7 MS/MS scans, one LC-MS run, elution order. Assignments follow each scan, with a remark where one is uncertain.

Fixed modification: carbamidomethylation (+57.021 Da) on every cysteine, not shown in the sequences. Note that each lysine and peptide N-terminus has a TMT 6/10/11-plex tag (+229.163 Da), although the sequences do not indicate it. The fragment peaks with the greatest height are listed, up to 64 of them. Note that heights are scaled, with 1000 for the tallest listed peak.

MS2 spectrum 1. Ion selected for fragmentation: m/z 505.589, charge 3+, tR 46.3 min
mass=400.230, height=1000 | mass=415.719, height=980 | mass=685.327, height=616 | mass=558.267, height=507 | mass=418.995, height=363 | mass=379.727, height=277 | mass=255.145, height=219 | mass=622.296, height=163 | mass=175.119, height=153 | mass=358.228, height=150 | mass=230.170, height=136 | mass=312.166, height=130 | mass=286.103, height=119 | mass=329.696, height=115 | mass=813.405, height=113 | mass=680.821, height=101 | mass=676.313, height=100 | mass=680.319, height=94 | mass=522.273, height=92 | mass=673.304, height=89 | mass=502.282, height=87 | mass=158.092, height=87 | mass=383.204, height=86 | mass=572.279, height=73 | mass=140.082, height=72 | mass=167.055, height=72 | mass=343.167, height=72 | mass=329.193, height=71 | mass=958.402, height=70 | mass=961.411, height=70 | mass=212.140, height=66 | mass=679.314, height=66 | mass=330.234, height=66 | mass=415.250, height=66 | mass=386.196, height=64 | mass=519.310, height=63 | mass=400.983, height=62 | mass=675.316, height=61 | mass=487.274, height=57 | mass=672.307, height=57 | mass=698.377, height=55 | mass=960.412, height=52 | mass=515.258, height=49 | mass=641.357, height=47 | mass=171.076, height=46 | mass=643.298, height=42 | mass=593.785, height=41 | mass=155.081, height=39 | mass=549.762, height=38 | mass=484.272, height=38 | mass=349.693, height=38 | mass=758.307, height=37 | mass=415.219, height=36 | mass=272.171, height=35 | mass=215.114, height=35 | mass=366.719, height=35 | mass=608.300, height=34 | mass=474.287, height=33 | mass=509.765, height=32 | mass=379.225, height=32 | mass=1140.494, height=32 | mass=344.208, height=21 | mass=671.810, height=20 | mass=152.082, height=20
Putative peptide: QGSRGDP(ox)GDAGPR - very likely
Molecular formula: C57[13C]4H100N21[15N]O23; Bond coverage: 11 of 12
Peaks accounted for: y1 (175.12), y2 (272.17), y3 (329.19), y4 (400.23), y5 (515.26), y6 (572.28), y7 (685.33), y7^2 (343.17), b1 (358.23), b2 (415.25), b3 (502.28), b4^2 (329.70), b6^2 (415.72), b9^2 (558.27), b10^2 (593.79), b11^2 (622.30), y1-NH3 (158.09), y2-NH3 (255.15), y3-NH3 (312.17), y4-NH3 (383.20), y12-NH3 (1140.49), b3-H2O (484.27), b4-NH3 (641.36), b5-NH3 (698.38), b5-NH3^2 (349.69), b6-NH3 (813.41), a1 (330.23), a3 (474.29), int GP (155.08), int P(ox)G (171.08), int GDP(ox) (286.10), cleaved tag (230.17)

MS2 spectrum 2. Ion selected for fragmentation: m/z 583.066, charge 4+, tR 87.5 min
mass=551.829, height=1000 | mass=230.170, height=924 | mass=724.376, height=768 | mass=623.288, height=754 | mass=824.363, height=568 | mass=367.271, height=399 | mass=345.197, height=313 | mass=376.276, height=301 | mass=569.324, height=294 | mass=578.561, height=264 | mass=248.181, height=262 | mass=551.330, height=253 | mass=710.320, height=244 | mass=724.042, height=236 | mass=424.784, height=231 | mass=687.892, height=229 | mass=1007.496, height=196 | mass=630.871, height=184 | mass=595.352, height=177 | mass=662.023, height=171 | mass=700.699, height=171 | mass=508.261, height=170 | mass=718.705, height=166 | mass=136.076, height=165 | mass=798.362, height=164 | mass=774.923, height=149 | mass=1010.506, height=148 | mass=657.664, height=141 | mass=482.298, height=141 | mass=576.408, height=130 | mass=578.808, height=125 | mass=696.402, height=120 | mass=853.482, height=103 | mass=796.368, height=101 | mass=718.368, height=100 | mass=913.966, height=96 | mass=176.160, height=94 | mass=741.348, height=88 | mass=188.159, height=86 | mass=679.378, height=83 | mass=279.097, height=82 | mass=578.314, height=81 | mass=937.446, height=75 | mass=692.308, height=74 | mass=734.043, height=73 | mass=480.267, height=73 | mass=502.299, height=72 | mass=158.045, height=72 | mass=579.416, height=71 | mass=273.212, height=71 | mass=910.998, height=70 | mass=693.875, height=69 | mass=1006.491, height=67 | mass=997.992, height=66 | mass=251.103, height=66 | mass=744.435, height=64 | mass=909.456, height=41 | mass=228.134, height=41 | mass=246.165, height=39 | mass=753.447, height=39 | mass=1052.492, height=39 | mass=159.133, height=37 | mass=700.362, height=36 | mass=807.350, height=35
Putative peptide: DYDSNLNASRDDKK via the M+1 peak - near certain
Molecular formula: C90[13C]12H165N24[15N]3O34; Bond coverage: 10 of 13
Peaks accounted for: y1 (376.28), y2^2 (367.27), y3^2 (424.78), y4^2 (482.30), y8^2 (696.40), y9^3 (502.30), y11^2 (853.48), y11^3 (569.32), y12^2 (911.00), y13^3 (662.02), b1 (345.20), b2 (508.26), b3 (623.29), b4 (710.32), b5 (824.36), b6 (937.45), b12^2 (798.36), y5-NH3^2 (551.83), y6-NH3^2 (595.35), y7-NH3^2 (630.87), y8-NH3^2 (687.89), y9-NH3^2 (744.44), b4-H2O (692.31), a2 (480.27), a5 (796.37), a6 (909.46), p-H2O^4 (578.31), p-NH3^4 (578.56), int NL (228.13), int YD-CO (251.10), int YD (279.10), imm(Y) (136.08), cleaved tag (230.17), p-NH3^4 iso1 (578.81)

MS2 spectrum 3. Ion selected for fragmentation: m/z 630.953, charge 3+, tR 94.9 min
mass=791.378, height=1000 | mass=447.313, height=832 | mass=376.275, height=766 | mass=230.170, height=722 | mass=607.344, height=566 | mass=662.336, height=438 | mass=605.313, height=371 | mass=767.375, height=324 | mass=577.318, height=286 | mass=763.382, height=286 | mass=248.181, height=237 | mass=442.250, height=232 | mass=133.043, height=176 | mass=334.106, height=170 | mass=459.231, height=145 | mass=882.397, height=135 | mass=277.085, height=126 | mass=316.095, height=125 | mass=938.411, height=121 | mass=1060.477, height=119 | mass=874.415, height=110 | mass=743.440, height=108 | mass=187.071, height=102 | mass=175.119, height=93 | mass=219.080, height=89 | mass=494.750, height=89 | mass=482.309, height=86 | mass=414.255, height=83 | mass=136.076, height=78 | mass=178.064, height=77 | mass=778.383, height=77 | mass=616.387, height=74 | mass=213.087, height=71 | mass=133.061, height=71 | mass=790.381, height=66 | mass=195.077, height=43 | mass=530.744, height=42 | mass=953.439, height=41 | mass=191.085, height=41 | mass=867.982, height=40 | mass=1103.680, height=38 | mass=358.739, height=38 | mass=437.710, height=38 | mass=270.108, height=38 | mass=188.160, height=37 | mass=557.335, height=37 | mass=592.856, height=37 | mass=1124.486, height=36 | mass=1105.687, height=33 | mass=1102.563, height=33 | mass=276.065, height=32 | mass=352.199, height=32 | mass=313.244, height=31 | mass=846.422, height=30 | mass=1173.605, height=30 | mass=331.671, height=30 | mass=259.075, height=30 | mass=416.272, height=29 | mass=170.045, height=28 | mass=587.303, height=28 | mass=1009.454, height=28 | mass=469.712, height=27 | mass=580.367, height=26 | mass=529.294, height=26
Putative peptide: E(-h2o)TYGEM(ox)ADCCAK - toss-up; alternatively ET(-h2o)YGEM(ox)ADCCAK - toss-up
Localization is not certain.
Peaks accounted for, taking the likeliest candidate: y1 (376.28), y2 (447.31), y3 (607.34), y4 (767.38), y5 (882.40), y6 (953.44), b2 (442.25), b3 (605.31), b4 (662.34), b5 (791.38), b6 (938.41), b7 (1009.45), b8 (1124.49), b3-H2O (587.30), b6-CH4SO (874.42), b8-CH4SO (1060.48), a2 (414.26), a3 (577.32), a5 (763.38), int GE (187.07), int M(ox)A-CO (191.09), int M(ox)A (219.08), int EM(ox)-H2O (259.08), int DC (276.07), int EM(ox) (277.09), int GEM(ox)-H2O (316.10), int GEM(ox) (334.11), imm(C(cam)) (133.04), imm(Y) (136.08), cleaved tag (230.17)

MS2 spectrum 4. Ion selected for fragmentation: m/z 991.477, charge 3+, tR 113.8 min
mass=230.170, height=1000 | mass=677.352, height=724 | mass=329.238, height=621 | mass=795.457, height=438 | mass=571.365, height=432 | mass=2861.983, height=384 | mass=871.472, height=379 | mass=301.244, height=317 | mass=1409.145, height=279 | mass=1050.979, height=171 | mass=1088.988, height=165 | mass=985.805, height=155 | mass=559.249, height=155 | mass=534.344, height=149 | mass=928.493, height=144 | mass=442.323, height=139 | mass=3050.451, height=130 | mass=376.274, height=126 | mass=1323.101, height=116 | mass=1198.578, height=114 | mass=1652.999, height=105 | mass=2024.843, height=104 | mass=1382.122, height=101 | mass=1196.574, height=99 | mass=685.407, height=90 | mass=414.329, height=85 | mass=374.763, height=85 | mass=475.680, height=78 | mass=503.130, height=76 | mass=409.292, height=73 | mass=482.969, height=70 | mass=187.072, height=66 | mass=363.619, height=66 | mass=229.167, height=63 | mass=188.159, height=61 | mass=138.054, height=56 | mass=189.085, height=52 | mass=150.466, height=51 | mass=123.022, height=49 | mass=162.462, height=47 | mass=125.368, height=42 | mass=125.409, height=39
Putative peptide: VIENADGSEEETDTRDADFNGTK via the M+1 peak - very likely
Molecular formula: C117[13C]8H197N31[15N]2O50; Bond coverage: 10 of 22
Peaks accounted for: y1 (376.27), y3 (534.34), y5 (795.46), y10^2 (677.35), y17^2 (1050.98), b1 (329.24), b2 (442.32), b3 (571.37), b4 (685.41), b6 (871.47), b7 (928.49), b18^2 (1088.99), a1 (301.24), a2 (414.33), int AD (187.07), cleaved tag (230.17)

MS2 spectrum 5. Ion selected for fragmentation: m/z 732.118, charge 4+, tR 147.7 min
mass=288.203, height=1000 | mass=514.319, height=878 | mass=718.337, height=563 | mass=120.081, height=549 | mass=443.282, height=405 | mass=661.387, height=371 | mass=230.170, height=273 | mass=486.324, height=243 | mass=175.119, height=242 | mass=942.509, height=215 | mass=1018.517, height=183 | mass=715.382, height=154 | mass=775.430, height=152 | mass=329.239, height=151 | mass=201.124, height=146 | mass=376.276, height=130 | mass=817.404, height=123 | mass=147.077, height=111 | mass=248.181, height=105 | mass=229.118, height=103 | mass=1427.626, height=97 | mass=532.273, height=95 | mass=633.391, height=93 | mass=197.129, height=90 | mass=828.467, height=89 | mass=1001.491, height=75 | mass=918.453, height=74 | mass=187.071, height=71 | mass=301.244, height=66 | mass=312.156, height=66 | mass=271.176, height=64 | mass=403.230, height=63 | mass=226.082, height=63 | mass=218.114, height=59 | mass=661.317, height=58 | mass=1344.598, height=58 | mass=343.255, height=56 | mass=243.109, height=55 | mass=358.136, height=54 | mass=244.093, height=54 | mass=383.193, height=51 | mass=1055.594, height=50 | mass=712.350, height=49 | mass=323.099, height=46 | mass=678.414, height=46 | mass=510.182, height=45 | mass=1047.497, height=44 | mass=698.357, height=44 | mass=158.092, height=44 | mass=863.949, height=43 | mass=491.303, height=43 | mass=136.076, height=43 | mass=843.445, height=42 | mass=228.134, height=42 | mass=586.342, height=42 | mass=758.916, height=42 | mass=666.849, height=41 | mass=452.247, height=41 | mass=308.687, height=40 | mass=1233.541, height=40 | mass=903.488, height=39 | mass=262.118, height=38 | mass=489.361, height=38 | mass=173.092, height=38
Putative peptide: VNAFNQDITALM(ox)QGEETVGEEDIR via the M+1 peak - very likely
Molecular formula: C120[13C]4H199N32[15N]O46S; Bond coverage: 16 of 23
Peaks accounted for: y1 (175.12), y2 (288.20), y3 (403.23), y4 (532.27), y5 (661.32), y6 (718.34), y7 (817.40), y8 (918.45), y9 (1047.50), b1 (329.24), b2 (443.28), b3 (514.32), b4 (661.39), b5 (775.43), b6 (903.49), b7 (1018.52), y1-NH3 (158.09), y2-NH3 (271.18), y12-NH3 (1344.60), b7-NH3 (1001.49), a1 (301.24), a3 (486.32), a4 (633.39), int TA (173.09), int GE (187.07), int TV (201.12), int DI (229.12), int NQ (243.11), int QD (244.09), int FN (262.12), int NQD (358.14), imm(F) (120.08), cleaved tag (230.17)

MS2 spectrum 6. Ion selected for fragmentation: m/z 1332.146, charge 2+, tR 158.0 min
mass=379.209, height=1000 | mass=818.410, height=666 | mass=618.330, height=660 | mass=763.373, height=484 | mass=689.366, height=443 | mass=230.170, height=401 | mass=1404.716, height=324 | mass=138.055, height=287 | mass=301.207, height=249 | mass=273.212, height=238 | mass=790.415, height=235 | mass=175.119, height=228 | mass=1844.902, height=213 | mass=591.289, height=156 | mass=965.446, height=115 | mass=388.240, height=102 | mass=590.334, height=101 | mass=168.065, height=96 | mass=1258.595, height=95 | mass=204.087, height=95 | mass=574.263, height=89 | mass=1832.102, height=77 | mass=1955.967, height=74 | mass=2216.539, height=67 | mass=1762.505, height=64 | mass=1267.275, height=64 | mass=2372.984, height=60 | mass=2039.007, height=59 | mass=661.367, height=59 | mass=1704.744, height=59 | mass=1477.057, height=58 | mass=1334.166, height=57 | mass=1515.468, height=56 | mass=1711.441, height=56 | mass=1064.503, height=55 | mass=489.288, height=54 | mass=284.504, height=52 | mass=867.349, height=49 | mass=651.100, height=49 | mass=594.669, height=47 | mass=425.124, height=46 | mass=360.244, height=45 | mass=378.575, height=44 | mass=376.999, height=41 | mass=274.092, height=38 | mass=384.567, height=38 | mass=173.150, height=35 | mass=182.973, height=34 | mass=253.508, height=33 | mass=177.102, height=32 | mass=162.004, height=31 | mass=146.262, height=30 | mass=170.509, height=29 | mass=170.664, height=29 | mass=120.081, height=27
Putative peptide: ASTEAEPEVDNLLVSDATPDGFR via the M+1 peak - very likely
Molecular formula: C111[13C]4H181N28[15N]O43; Bond coverage: 12 of 22
Peaks accounted for: y1 (175.12), y3 (379.21), y5 (591.29), y7 (763.37), y10 (1064.50), y13 (1404.72), y17 (1844.90), b1 (301.21), b2 (388.24), b3 (489.29), b4 (618.33), b5 (689.37), b6 (818.41), b10 (1258.60), y5-NH3 (574.26), a1 (273.21), a2 (360.24), a4 (590.33), a5 (661.37), a6 (790.42), imm(F) (120.08), cleaved tag (230.17)

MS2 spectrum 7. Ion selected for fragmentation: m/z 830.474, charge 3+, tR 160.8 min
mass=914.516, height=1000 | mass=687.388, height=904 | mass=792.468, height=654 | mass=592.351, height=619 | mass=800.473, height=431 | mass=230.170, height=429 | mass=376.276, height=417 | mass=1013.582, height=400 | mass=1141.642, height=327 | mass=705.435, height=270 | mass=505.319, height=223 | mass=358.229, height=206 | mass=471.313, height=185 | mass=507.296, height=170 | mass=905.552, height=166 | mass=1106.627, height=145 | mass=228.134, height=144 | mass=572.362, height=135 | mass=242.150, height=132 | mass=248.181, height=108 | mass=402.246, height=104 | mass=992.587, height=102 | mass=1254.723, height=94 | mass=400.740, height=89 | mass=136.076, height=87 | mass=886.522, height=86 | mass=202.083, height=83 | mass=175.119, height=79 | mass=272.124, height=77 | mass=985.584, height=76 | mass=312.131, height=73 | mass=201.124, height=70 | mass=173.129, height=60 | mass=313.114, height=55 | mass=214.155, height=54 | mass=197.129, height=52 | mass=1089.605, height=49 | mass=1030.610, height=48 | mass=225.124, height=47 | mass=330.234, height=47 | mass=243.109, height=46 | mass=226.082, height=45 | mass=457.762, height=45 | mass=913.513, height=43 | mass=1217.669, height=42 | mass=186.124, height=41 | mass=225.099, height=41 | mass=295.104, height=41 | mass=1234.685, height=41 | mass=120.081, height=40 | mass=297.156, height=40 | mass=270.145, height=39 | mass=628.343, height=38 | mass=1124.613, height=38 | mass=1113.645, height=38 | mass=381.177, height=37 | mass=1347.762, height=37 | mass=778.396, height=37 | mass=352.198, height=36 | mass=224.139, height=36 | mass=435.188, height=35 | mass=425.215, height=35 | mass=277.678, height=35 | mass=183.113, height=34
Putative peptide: QLTDLNVQLQNSISLSEK via the M+1 peak - near certain
Molecular formula: C102[13C]8H188N26[15N]2O36; Bond coverage: 17 of 17
Peaks accounted for: y1 (376.28), y2 (505.32), y3 (592.35), y4 (705.44), y5 (792.47), y6 (905.55), y7 (992.59), y8 (1106.63), y9 (1234.69), y10 (1347.76), b1 (358.23), b2 (471.31), b3 (572.36), b4 (687.39), b5 (800.47), b6 (914.52), b7 (1013.58), b8 (1141.64), b9 (1254.72), y8-NH3 (1089.61), y9-NH3 (1217.67), b8-NH3 (1124.61), a1 (330.23), a6 (886.52), a7 (985.58), a8 (1113.65), int SI-CO (173.13), int SI-H2O (183.11), int SI (201.12), int NS (202.08), int QL-CO (214.16), int LN (228.13), int QL (242.15), int QN (243.11), cleaved tag (230.17)

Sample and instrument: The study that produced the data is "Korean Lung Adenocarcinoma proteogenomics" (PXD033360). The sample comes from Homo sapiens. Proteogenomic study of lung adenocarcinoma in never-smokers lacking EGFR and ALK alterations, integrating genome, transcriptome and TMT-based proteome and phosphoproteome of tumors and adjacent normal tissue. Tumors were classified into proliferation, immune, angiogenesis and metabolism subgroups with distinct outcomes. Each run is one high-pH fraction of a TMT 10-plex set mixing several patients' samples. Sample details: material: lung tissue; clinical group: never-smoker lung adenocarcinoma without EGFR or ALK alteration; extract: tryptic peptides, high-pH reversed-phase fraction, global proteome; fraction: 5. Proteins were subjected to digestion with trypsin. Note that the data were acquired on Q Exactive with HCD fragmentation.